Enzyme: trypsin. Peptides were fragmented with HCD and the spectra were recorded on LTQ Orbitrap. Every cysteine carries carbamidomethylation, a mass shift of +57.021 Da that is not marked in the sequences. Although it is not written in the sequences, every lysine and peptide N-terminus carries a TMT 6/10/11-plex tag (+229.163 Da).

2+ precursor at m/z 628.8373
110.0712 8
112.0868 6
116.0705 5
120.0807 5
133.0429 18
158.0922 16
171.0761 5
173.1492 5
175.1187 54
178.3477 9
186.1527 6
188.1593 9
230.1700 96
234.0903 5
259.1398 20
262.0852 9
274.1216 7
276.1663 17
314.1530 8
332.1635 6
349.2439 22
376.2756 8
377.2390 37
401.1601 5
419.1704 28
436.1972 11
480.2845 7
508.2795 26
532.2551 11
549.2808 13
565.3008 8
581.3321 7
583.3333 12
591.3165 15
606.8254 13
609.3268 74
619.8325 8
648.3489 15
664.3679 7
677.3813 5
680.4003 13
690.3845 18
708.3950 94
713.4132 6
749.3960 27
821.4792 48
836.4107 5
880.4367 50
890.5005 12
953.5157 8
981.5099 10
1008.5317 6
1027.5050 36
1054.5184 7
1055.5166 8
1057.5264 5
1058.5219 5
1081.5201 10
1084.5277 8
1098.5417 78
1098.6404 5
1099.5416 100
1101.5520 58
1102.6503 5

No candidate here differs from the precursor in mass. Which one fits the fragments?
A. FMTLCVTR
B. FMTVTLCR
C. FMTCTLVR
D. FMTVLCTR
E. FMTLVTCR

Which one? D, FMTVLCTR. Matched ions (b and y): 9 for A, 9 for B, 7 for C, 13 for D and 9 for E.

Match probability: 99%
Annotation: 112.0868 immonium R-17, 120.0807 immonium F, 133.0429 immonium C(cam), 158.0922 y1-17, 175.1187 y1, 230.1700 whole tag, 234.0903 int(CT-28), 259.1398 y2-17, 262.0852 int(CT), 274.1216 int(LC), 276.1663 y2, 314.1530 int(MTV-18), 332.1635 int(MTV), 349.2439 a1, 377.2390 b1, 419.1704 y3-17, 436.1972 y3, 480.2845 a2, 508.2795 b2, 532.2551 y4-17, 549.2808 y4, 581.3321 a3, 591.3165 b3-18, 609.3268 b3, 619.8325 prec-18(2+), 648.3489 y5, 680.4003 a4, 690.3845 b4-18, 708.3950 b4, 749.3960 y6, 821.4792 b5, 880.4367 y7, 953.5157 a6, 981.5099 b6